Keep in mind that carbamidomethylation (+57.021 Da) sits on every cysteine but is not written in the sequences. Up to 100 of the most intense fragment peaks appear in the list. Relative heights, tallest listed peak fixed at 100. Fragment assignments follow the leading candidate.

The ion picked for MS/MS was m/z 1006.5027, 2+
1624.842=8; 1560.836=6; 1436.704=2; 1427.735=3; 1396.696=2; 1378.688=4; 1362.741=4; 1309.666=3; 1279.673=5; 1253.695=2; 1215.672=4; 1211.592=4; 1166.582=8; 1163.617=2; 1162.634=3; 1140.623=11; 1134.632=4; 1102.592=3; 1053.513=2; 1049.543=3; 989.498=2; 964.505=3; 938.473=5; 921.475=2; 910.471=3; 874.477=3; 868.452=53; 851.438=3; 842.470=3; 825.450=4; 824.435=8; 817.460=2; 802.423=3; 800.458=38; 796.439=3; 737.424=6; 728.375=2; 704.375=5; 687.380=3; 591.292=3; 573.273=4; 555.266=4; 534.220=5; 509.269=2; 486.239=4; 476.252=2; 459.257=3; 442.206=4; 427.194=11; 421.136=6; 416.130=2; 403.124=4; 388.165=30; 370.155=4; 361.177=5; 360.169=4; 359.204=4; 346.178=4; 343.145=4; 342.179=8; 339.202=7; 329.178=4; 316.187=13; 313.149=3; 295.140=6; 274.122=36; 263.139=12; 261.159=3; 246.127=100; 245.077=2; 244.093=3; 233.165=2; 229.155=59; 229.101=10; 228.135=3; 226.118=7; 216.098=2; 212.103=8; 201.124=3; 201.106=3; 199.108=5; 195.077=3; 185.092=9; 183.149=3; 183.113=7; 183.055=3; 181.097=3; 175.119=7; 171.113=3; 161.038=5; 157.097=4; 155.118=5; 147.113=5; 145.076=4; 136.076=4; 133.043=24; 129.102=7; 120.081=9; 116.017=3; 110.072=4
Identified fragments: 229.155: y2 | 316.187: y3 | 938.473: y8 | 1053.513: y9 | 1166.582: y10 | 1279.673: y11 | 1624.842: y14 | 274.122: b2 | 388.165: b3 | 1211.592: b10 | 1436.704: b12 | 737.424: y7-CH4SO | 874.477: y8-CH4SO | 1102.592: y10-CH4SO | 1215.672: y11-CH4SO | 1362.741: y12-CH4SO | 1560.836: y14-CH4SO | 370.155: b3-H2O | 133.043: a1 | 246.127: a2 | 360.169: a3 | 157.097: internal-SP-CO | 171.113: internal-PT-CO | 181.097: internal-PT-H2O | 185.092: internal-SP | 199.108: internal-PT | 212.103: internal-NP | 226.118: internal-PQ | 228.135: internal-IN | 233.165: internal-FI-CO | 261.159: internal-FI | 295.140: internal-NPT-H2O | 313.149: internal-NPT | 339.202: internal-PQI | 346.178: internal-PTF | 459.257: internal-PTFI | 486.239: internal-PQIM(ox) | 573.273: internal-PQIM(ox)S | 110.072: immonium H | 120.081: immonium F
Likeliest peptide: CINPTFILDHPQIM(ox)SPL
Probability correct: 99%
PTMs: oxidation on M14 | Molecular formula: C90H142N22O26S2 | Bonds covered: 10 of 16 | Precursor neutral mass: 2010.991 Da | Cleavage: one end was not made by the enzyme

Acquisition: Organisms in this study: Spodoptera frugiperda and Trichoplusia ni. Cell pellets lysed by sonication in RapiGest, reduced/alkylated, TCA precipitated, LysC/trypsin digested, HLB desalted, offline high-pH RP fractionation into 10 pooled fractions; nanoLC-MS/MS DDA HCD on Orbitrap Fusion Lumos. Sample details: strain: Sf21; material: cells; extract: tryptic peptides, high pH reversed-phase prefractionated; method: MaxQuant Andromeda peak list, HCD FTMS. The protease here was trypsin. Charge deconvolution was applied to those fragments whose charge was readable.